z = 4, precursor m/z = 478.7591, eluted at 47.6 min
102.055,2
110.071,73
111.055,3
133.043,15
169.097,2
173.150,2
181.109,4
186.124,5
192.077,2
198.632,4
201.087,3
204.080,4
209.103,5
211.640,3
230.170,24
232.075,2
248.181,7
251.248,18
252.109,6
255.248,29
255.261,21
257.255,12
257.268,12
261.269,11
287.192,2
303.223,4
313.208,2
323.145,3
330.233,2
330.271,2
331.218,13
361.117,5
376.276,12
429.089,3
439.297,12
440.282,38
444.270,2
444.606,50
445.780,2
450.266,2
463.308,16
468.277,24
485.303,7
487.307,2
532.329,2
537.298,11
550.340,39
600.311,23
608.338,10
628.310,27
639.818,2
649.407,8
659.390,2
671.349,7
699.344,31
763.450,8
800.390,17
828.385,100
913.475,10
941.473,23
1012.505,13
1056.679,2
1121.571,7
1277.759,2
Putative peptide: [TMT6plex]-THC[Carbamidomethyl]AEIAHNVSSK[TMT6plex], 99%
Error: +1.8 ppm | Bond coverage: 12 of 12 | Source protein: 60S ribosomal protein L32 (A0A3Q2CX18) | Position in protein: 94-106 | Taxon: Cyprinodon variegatus | Order not fixed by the main ion series: none
Annotated peaks:
m/z 376.276: y1+
m/z 463.308: y2+
m/z 550.340: y3+
m/z 649.407: y4+
m/z 763.450: y5+
m/z 331.218: b1+
m/z 468.277: b2+
m/z 628.310: b3+
m/z 699.344: b4+
m/z 828.385: b5+
m/z 941.473: b6+
m/z 1012.505: b7+
m/z 532.329: y3-H2O+
m/z 450.266: b2-H2O+
m/z 303.223: a1+
m/z 440.282: a2+
m/z 600.311: a3+
m/z 671.349: a4+
m/z 800.390: a5+
m/z 913.475: a6+
m/z 181.109: int(AH-CO)
m/z 201.087: int(AE)
m/z 204.080: int(C[Carbamidomethyl]A-CO)
m/z 209.103: int(AH)
m/z 232.075: int(C[Carbamidomethyl]A)
m/z 252.109: int(HN)
m/z 323.145: int(AHN)
m/z 361.117: int(C[Carbamidomethyl]AE)
m/z 102.055: imm(E)
m/z 110.071: imm(H)
m/z 133.043: imm(C(cam))
m/z 230.170: tag ion

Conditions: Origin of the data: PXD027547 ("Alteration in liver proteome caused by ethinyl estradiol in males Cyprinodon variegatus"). The sample is from Cyprinodon variegatus. Proteins were subjected to digestion with trypsin. Measurements were performed with LTQ Orbitrap Elite as the instrument.